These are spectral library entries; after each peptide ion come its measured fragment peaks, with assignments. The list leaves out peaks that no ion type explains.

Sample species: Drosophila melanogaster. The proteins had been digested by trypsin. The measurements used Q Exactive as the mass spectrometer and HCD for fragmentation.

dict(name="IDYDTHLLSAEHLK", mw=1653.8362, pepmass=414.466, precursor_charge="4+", masses=[102.0554,110.0715,129.1021,130.0863,136.0756,147.1126,201.1230,229.1175,260.1965,336.1292,352.1997,354.1403,397.2556,467.2238,508.2876,524.3015,526.2975,574.8240,580.3098,597.3361,632.3370,684.3664,797.4503,910.5346], heights=[84,999,246,179,948,286,194,105,150,117,115,374,205,191,72,146,105,75,85,136,138,456,380,225], ann=["imm(E)","imm(H)","y1-H2O","y1-NH3","imm(Y)","y1","a2","b2","y2","int DTH-H2O","int THL","int DTH","y3","int DTHL","y4-H2O","y9^2","y4","y10^2","y5-NH3","y5","y11^2","y6","y7","y8"])
Chance of being right: 99%

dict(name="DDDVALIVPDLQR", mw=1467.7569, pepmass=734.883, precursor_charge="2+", masses=[171.1129,175.1190,185.1287,187.1075,199.1805,201.1234,203.0661,213.0870,215.1026,227.1762,229.1182,231.0611,286.1396,298.2125,326.1720,328.0779,330.1299,346.0880,399.2259,401.1652,416.2614,445.1564,454.2316,488.1987,498.1781,514.2577,516.1937,531.2916,601.2833,628.3411,629.2713,710.3859,727.4101,840.4937,953.5788,1024.6151], heights=[67,225,58,123,63,241,80,49,83,51,152,352,119,57,44,66,110,999,65,66,492,258,49,80,70,49,372,42,63,756,143,49,858,773,531,592], ann=["int VA","y1","int AL","int DV-CO","int LI-CO","int DL-CO","a2","int PD","int DV","int LI","int DL","b2","int DVA","int ALI","int PDL","b3-H2O","int DDV","b3","int DVAL","int DDVA","y3","b4","int PDLQ","a5","b5-H2O","y4-NH3","b5","y4","a6","y5","b6","y6-NH3","y6","y7","y8","y9"])
Chance of being right: 99%

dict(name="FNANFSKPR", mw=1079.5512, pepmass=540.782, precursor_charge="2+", masses=[112.0872,120.0809,158.0927,175.1189,186.0875,207.1123,216.1345,217.0969,234.1233,235.1074,245.0922,255.1447,262.1182,272.1715,333.1554,363.2016,400.2697,410.2257,458.7379,467.2492,487.2994,532.2695,634.3658,731.3803,748.4111,802.4224,819.4467,916.4673,933.4862], heights=[26,999,54,147,68,85,31,160,62,50,93,43,254,195,61,29,43,21,26,41,167,22,162,57,194,46,259,36,68], ann=["imm(R-NH3)","imm(F)","y1-NH3","y1","int NA","int FS-CO","int SK","int FS-H2O","a2","int FS","b2-NH3","y2-NH3","b2","y2","b3","int FSK","y3","y7^2","y8-NH3^2","y8^2","y4","p-NH3^2","y5","y6-NH3","y6","y7-NH3","y7","y8-NH3","y8"])
Chance of being right: 99%

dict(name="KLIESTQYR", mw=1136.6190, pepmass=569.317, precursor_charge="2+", masses=[101.0713,101.1078,102.0555,136.0756,158.0918,175.1189,199.1805,214.1916,224.1752,225.1594,227.1751,242.1860,243.1341,321.1537,327.2758,337.2590,338.1835,355.2712,560.3093,567.2893,654.3199,765.3560,783.3618,879.4272,896.4465,1009.5312], heights=[36,92,50,105,44,198,63,51,94,103,27,129,27,42,40,85,29,66,29,77,391,57,596,28,999,494], ann=["imm(Q)","a1","imm(E)","imm(Y)","y1-NH3","y1","int LI-CO","a2","b2-H2O","b2-NH3","int LI","b2","int IE","y2-NH3","a3","b3-H2O","y2","b3","p-H2O^2","y4","y5","y6-H2O","y6","y7-NH3","y7","y8"])
Chance of being right: 99%

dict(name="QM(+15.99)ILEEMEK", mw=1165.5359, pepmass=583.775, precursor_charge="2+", masses=[101.0713,102.0554,104.0533,129.1023,130.0863,147.1127,258.1443,259.0742,276.1550,325.1870,372.1580,407.1961,438.2717,536.2354,574.7697,647.2730,665.2797,696.3529,742.3466,778.3655,891.4490], heights=[475,292,261,979,663,999,372,735,307,124,255,263,275,279,353,140,465,165,221,546,366], ann=["a1","imm(E)","imm(M)","y1-H2O","y1-NH3","y1","y2-H2O","b2-NH3","y2","b3-CH4SO","b3-NH3","y3","b4-CH4SO","y4","p-H2O^2","y5-H2O","y5","b6-CH4SO","b6-H2O","y6","y7"])
Chance of being right: 99%

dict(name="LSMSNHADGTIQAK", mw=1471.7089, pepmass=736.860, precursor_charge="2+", masses=[101.0712,104.0531,110.0717,129.1021,130.0862,147.1127,173.1281,200.1390,201.1229,218.1496,328.1970,329.1815,346.2092,459.2916,562.7729,617.3605,636.7985,727.8560,803.4203,940.4714,996.4083,997.3961,1014.4163,1054.5332], heights=[684,321,951,999,366,823,283,191,355,475,169,353,236,151,145,220,181,195,349,203,219,201,242,159], ann=["imm(Q)","imm(M)","imm(H)","y1-H2O","y1-NH3","y1","a2","y2-H2O","b2","y2","y3-H2O","y3-NH3","y3","y4","y11-NH3^2","y6","y12^2","p-H2O^2","y8","y9","b10-H2O","b10-NH3","b10","y10"])
Chance of being right: 99%